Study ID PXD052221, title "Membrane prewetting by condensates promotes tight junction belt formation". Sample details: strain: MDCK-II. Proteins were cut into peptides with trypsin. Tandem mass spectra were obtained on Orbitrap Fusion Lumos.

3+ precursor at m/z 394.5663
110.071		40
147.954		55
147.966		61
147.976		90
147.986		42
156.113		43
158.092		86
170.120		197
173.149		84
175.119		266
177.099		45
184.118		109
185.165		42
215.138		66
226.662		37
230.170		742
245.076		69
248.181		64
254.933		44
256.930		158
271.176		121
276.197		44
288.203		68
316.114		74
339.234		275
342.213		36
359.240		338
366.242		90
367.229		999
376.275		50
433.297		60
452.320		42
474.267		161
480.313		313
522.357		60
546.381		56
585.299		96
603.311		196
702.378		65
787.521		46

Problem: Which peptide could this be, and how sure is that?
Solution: (tmt)-HLVEDALR, probability 99%

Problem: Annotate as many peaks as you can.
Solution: Imm-H = 110.071, y1-17 = 158.092, y1 = 175.119, b1^2 = 184.118, intact tag = 230.170, int ED = 245.076, y2-17 = 271.176, y2 = 288.203, int EDA = 316.114, a1 = 339.234, y3-17 = 342.213, y3 = 359.240, b1 = 367.229, a2 = 452.320, y4 = 474.267, b2 = 480.313, y5-18 = 585.299, y5 = 603.311, y6 = 702.378

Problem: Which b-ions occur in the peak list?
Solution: b1 and b2.